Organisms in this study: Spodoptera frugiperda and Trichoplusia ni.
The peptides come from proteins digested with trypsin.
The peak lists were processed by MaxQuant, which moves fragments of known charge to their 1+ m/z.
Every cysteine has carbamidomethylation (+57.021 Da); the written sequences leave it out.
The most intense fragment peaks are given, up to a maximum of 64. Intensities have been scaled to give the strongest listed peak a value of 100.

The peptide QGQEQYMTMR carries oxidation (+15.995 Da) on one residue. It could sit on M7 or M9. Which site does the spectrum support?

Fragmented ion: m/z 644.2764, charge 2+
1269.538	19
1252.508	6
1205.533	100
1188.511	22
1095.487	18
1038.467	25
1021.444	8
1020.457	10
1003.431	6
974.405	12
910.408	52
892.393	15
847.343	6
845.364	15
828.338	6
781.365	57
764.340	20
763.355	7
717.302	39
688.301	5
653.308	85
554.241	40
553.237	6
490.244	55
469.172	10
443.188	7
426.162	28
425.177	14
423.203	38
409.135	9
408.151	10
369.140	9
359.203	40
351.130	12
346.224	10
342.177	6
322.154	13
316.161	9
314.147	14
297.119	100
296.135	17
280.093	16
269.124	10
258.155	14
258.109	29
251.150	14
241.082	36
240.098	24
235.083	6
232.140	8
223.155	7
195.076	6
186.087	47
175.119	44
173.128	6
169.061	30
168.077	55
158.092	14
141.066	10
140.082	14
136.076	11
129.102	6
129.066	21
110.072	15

y2+ at 322.154 and y3+ at 423.203 can be matched with the modification on M9, but not with it on M7. Position of the modification: M9. Written out: QGQEQYMTM(+15.99)R.

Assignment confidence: firm
Matched peaks:
immonium Y	136.076
a2+	158.092
b2-H2O+	168.077
b2-NH3+	169.061
y1+	175.119
b2+	186.087
y2-CH4SO+	258.155
b3-H2O+	296.135
b3-NH3+	297.119
b3+	314.147
y2+	322.154
y3-CH4SO+	359.203
y3+	423.203
b4-H2O+	425.177
b4-NH3+	426.162
b4+	443.188
y4-CH4SO+	490.244
b5-H2O+	553.237
y4+	554.241
y5-CH4SO+	653.308
y5+	717.302
y6-CH4SO+	781.365
y6-NH3+	828.338
y6+	845.364
b7-H2O+	847.343
y7-CH4SO+	910.408
y7+	974.405
y8-CH4SO+	1038.467
y9-CH4SO+	1095.487